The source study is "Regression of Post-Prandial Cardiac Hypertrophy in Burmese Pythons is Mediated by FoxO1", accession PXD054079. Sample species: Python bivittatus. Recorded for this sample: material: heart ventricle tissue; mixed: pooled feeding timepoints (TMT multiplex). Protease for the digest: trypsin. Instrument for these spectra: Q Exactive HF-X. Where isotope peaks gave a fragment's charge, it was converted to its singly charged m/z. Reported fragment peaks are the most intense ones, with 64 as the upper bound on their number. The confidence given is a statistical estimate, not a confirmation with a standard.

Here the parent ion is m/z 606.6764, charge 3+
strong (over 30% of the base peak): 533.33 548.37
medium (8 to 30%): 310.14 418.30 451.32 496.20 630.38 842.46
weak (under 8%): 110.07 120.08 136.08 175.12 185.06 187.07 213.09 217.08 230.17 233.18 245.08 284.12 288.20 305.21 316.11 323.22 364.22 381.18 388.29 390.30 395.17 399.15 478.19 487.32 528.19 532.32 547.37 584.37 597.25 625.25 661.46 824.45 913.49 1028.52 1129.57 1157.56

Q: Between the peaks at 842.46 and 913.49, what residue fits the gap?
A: Gap 71.03: alanine (A), residue mass 71.04.

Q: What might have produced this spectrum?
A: [+304.2071]-LDPPDADELPK[+304.2071] [99%]

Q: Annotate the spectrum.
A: {"int. DA": 187.07, "int. DP": 213.09, "int. DE-CO": 217.08, "int. DE": 245.08, "int. PDA": 284.12, "tag ion": 305.21, "int. DPP": 310.14, "int. ADE": 316.11, "int. PPDA": 381.18, "a1+": 390.30, "int. PDAD": 399.15, "b1+": 418.30, "y1+": 451.32, "int. PPDAD": 496.20, "int. PDADE": 528.19, "b2+": 533.33, "y2+": 548.37, "int. PPDADE": 625.25, "b3+": 630.38, "y3+": 661.46, "b5-H2O+": 824.45, "b5+": 842.46, "b6+": 913.49, "b7+": 1028.52, "a8+": 1129.57, "b8+": 1157.56}

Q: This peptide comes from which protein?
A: Aconitate hydratase, mitochondrial (ACO2, A0A9F2KV47), residues 526 to 536.

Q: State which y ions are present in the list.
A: y1, y2 and y3.

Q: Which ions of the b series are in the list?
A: b1, b2, b3, b5, b6, b7 and b8.